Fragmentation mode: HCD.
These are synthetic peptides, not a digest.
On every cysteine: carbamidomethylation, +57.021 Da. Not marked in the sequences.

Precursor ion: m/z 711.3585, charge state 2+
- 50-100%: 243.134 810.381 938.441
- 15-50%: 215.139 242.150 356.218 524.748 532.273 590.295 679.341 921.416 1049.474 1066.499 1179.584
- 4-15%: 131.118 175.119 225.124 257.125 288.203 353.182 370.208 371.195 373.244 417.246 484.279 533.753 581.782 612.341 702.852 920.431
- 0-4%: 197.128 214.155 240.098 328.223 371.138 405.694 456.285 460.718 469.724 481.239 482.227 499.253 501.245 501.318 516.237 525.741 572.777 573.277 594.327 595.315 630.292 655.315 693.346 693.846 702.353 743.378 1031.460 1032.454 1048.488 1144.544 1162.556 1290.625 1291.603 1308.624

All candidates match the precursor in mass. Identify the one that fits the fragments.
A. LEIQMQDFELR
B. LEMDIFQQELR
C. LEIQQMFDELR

Result: C, LEIQQMFDELR. Series b and y, matched ions: 15 for A, 7 for B and 19 for C.

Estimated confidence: high, 99%
Labelled peaks:
  175.119 y1
  214.155 IQ-CO internal
  215.139 a2
  225.124 b2-H2O
  242.150 IQ internal
  243.134 b2
  257.125 QQ internal
  288.203 y2
  328.223 a3
  353.182 EIQ-H2O internal
  356.218 b3
  370.208 IQQ internal
  371.195 EIQ internal
  405.694 y6^2
  417.246 y3
  456.285 a4
  460.718 y7-H2O^2
  469.724 y7^2
  484.279 b4
  499.253 EIQQ internal
  524.748 y8-H2O^2
  532.273 y4
  533.753 y8^2
  581.782 y9-NH3^2
  590.295 y9^2
  594.327 b5-H2O
  595.315 b5-NH3
  612.341 b5
  679.341 y5
  702.353 parent-H2O^2
  702.852 parent-NH3^2
  743.378 b6
  810.381 y6
  920.431 y7-H2O
  921.416 y7-NH3
  938.441 y7
  1048.488 y8-H2O
  1049.474 y8-NH3
  1066.499 y8
  1162.556 y9-NH3
  1179.584 y9
  1290.625 y10-H2O
  1291.603 y10-NH3
  1308.624 y10